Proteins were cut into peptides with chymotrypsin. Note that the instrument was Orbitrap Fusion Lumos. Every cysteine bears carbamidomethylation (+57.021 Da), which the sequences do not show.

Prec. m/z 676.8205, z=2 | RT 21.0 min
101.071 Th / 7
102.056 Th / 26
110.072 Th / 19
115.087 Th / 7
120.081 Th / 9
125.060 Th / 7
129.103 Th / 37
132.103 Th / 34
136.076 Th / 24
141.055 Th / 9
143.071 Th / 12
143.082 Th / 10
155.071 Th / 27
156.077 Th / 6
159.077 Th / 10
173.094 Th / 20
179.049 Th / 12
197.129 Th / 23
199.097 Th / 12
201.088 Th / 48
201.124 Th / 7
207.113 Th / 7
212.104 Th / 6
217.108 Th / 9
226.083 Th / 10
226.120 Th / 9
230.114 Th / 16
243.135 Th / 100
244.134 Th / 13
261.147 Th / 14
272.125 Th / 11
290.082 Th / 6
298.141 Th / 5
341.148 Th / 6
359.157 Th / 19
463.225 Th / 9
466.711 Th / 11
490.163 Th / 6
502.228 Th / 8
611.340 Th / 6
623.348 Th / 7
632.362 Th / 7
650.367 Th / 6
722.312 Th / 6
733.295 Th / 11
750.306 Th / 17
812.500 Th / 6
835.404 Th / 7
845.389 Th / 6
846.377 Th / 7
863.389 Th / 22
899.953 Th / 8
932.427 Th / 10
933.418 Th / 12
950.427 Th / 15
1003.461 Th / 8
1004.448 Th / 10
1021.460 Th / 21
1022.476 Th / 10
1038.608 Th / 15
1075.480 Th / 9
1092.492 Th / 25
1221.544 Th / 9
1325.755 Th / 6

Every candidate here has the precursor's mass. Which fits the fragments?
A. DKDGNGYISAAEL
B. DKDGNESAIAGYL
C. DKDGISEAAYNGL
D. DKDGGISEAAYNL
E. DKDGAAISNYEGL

Option A. For the b and y ions, the match counts are 9 for A, 3 for B, 3 for C, 3 for D and 3 for E.

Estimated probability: 99%
Matched peaks: 102.056 Imm-E, 115.087 internal AA-CO, 132.103 y1, 136.076 Imm-Y, 143.082 internal AA, 159.077 internal SA, 173.094 internal AE-CO, 201.088 internal AE, 201.124 internal IS, 212.104 internal SAA-H2O, 226.120 b2-H2O, 230.114 internal SAA, 243.135 y2-H2O, 261.147 y2, 272.125 internal AAE, 341.148 b3-H2O, 359.157 b3, 466.711 b9-H2O++, 502.228 b10-H2O++, 722.312 a7, 750.306 b7, 845.389 b8-H2O, 846.377 b8-NH3, 863.389 b8, 932.427 b9-H2O, 950.427 b9, 1003.461 b10-H2O, 1004.448 b10-NH3, 1021.460 b10, 1075.480 b11-NH3, 1092.492 b11, 1221.544 b12